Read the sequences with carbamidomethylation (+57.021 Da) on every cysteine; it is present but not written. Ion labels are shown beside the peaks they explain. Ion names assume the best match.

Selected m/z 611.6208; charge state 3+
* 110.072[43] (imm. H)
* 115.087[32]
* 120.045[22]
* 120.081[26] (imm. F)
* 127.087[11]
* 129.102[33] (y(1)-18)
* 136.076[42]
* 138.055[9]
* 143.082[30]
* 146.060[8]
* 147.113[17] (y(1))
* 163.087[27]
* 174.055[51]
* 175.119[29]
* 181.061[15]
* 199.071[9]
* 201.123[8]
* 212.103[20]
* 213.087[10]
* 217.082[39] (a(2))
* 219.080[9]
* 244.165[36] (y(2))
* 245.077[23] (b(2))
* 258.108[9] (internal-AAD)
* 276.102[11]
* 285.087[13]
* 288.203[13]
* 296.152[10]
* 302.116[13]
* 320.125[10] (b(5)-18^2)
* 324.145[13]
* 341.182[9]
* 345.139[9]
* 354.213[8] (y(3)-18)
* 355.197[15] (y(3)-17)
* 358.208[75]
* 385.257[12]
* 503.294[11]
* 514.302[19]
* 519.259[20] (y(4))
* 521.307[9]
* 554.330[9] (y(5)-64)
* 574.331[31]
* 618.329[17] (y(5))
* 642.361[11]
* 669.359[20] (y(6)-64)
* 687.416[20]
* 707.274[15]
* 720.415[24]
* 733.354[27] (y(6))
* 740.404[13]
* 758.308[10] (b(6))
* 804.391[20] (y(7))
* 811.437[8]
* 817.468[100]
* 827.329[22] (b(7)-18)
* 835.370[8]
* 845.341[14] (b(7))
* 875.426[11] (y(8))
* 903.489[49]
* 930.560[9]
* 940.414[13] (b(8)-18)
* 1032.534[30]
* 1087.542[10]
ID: DEFQHTSLAADVM[+15.9949]QPK, 0.99
PTMs: oxidation on M13 | Chemical formula: C78H121N21O28S | Theoretical neutral mass: 1831.8411 Da | Intensity explained: 33% | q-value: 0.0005 | Order not shown by the fragments: D1-E2, F3-T6, M13-Q14

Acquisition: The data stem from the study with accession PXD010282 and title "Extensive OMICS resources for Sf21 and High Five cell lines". Species listed for the study: Spodoptera frugiperda and Trichoplusia ni. Recorded for this sample: strain: Sf21; material: cells; extract: tryptic peptides, high pH reversed-phase prefractionated; method: MaxQuant Andromeda peak list, HCD FTMS. The digesting enzyme was trypsin. The software merged each recognised isotope cluster into one peak at charge 1.